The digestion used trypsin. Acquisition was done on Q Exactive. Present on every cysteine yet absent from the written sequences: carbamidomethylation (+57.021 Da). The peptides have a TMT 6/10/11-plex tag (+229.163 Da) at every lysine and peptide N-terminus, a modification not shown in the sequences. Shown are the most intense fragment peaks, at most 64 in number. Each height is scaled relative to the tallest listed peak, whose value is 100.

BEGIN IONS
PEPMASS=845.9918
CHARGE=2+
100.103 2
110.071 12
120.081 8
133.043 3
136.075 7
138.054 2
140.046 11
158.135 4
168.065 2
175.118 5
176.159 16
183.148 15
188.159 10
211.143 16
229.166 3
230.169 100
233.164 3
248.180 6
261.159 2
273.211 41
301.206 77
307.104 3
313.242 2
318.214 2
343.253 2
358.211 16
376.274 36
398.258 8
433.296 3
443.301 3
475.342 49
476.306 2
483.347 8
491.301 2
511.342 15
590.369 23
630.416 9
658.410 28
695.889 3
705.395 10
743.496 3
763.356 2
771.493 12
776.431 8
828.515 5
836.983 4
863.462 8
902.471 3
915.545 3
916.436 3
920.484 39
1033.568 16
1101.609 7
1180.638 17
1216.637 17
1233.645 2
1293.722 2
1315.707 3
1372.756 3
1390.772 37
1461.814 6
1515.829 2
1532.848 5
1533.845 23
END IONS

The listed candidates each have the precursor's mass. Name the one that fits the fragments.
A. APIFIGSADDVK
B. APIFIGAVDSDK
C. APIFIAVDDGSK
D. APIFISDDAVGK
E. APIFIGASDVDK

A, APIFIGSADDVK. The matched b and y ions number 22 for A, 16 for B, 13 for C, 14 for D and 19 for E.

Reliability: 99%
What each peak is:
F immonium	120.081
int. PI-CO	183.148
int. PI	211.143
cleaved tag	230.169
int. IF-CO	233.164
int. IF	261.159
a1	273.211
b1	301.206
int. PIF	358.211
y1	376.274
b2	398.258
y2	475.342
a3	483.347
b3	511.342
y3	590.369
a4	630.416
b4	658.410
y11^2	695.889
y4	705.395
a5	743.496
b5	771.493
y5	776.431
b6	828.515
precursor-H2O^2	836.983
y6	863.462
y7-H2O	902.471
b7	915.545
y7	920.484
y8	1033.568
b9	1101.609
y9	1180.638
b10	1216.637
y10	1293.722
b11	1315.707
y11-H2O	1372.756
y11	1390.772